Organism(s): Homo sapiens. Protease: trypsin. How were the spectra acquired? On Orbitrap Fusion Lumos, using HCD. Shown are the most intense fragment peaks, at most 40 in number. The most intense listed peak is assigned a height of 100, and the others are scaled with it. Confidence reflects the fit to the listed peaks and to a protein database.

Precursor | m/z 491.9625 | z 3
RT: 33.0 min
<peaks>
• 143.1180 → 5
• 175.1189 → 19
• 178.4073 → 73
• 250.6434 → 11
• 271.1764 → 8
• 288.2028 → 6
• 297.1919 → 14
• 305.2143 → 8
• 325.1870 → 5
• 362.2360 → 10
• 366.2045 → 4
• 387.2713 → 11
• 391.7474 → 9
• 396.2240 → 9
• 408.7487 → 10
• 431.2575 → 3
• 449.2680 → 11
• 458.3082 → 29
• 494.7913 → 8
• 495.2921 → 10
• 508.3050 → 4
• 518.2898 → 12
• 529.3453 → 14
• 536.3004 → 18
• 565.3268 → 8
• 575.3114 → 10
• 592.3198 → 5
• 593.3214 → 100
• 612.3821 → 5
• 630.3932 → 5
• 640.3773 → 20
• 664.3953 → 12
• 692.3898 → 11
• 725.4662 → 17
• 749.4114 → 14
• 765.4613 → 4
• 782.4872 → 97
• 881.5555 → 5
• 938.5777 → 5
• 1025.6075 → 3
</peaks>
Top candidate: (tmtpro)-GSSGVGLT(-h2o)AAVLR, 80%
Precursor neutral mass: 1472.866 Da
Annotated peaks:
<peaks>
• 143.1180 → 5 [?]
• 175.1189 → 19 [y1]
• 178.4073 → 73 [?]
• 250.6434 → 11 [?]
• 271.1764 → 8 [y2-17]
• 288.2028 → 6 [y2]
• 297.1919 → 14 [?]
• 305.2143 → 8 [whole tag]
• 325.1870 → 5 [internal GLT(-h2o)A]
• 362.2360 → 10 [b1]
• 366.2045 → 4 [?]
• 387.2713 → 11 [y3]
• 391.7474 → 9 [y8^2+]
• 396.2240 → 9 [?]
• 408.7487 → 10 [?]
• 431.2575 → 3 [b2-18]
• 449.2680 → 11 [b2]
• 458.3082 → 29 [y4]
• 494.7913 → 8 [?]
• 495.2921 → 10 [?]
• 508.3050 → 4 [a3]
• 518.2898 → 12 [b3-18]
• 529.3453 → 14 [y5]
• 536.3004 → 18 [b3]
• 565.3268 → 8 [a4]
• 575.3114 → 10 [b4-18]
• 592.3198 → 5 [?]
• 593.3214 → 100 [b4]
• 612.3821 → 5 [y6]
• 630.3932 → 5 [?]
• 640.3773 → 20 [?]
• 664.3953 → 12 [a5]
• 692.3898 → 11 [b5]
• 725.4662 → 17 [y7]
• 749.4114 → 14 [b6]
• 765.4613 → 4 [y8-17]
• 782.4872 → 97 [y8]
• 881.5555 → 5 [y9]
• 938.5777 → 5 [y10]
• 1025.6075 → 3 [y11]
</peaks>